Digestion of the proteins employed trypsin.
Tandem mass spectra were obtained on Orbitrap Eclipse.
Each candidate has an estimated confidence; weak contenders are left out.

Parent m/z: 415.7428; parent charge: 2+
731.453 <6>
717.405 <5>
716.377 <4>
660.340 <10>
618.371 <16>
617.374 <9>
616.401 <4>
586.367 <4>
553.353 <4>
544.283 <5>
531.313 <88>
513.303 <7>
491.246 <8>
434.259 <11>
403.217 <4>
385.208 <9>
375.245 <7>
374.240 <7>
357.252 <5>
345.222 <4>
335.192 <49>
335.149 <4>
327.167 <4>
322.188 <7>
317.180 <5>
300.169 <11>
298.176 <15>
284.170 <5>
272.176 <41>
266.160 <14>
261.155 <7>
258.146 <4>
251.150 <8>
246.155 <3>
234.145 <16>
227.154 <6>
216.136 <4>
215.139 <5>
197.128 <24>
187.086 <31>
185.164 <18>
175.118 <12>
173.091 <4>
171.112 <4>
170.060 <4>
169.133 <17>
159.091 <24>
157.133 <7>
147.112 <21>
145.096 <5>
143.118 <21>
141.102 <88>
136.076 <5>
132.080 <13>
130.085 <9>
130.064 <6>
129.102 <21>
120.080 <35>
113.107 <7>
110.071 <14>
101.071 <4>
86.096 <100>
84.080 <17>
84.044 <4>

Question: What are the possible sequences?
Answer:
1. LWPVTSK | confident, 99%

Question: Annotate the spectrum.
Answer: imm L/I = 86.096; y5+ = 531.313; y3+ = 335.192; a2+ = 272.176; internal-PV = 197.128; imm W = 159.091; y1-H2O+ = 129.102; y1+ = 147.112; internal-PV-CO = 169.133; imm K-NH3 = 84.080; y2+ = 234.145; internal-PVT = 298.176; y5++ = 266.160; y4+ = 434.259; b2+ = 300.169; y1-NH3+ = 130.085; internal-PVTS = 385.208; y5-H2O+ = 513.303; y3-H2O+ = 317.180; y2-H2O+ = 216.136

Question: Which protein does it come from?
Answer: Acyltransferase domain-containing protein (TGME49_240860, A0A125YWP9), residues 213 to 219.

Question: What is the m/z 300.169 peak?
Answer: mz=300.169; ion=b2+; description=the first 2 residues (LW), charge 1+